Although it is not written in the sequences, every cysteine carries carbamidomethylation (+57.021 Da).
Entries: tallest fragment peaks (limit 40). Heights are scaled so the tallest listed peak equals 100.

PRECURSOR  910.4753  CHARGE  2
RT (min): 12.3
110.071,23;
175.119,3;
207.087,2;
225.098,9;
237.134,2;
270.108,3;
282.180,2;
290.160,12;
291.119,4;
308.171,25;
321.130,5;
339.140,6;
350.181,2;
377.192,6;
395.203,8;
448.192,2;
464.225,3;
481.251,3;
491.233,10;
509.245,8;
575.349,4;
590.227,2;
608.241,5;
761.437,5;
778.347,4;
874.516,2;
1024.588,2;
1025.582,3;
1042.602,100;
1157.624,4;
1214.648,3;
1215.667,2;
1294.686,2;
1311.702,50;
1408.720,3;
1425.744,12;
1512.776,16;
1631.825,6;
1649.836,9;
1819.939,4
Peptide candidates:
1. AVHSNPGDPALWSLLSR	confident, 99%
Chemical formula: C81H126N24O24
Calculated monoisotopic mass: 1818.9377 Da
Mass error: -0.9 ppm
Cleavages seen: 10 of 16
Neutral mass: 1818.936 Da
Order not fixed by the main ion series: A1-V2, P9-A10, L11-W12, S13-S16
Explained peaks: y9 = 1042.602, y12 = 1311.702, b3 = 308.171, Imm-H = 110.071, y14 = 1512.776, y13 = 1425.744, b3-H2O = 290.160, b5-H2O = 491.233, y15 = 1649.836, int. HS = 225.098, b4 = 395.203, b5 = 509.245, y15-H2O = 1631.825, int. HSN = 339.140, b4-H2O = 377.192, int. HSN-H2O = 321.130, precursor = 1819.939, b8 = 778.347, y5 = 575.349, y10 = 1157.624, y9-NH3 = 1025.582, y1 = 175.119, y13-NH3 = 1408.720, y11 = 1214.648, a5 = 481.251, int. PGD = 270.108, y7 = 874.516, int. HS-H2O = 207.087, y9-H2O = 1024.588, int. PAL = 282.180, int. VH = 237.134, y12-NH3 = 1294.686

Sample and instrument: Cleaved with trypsin. Instrument = Orbitrap Fusion Lumos.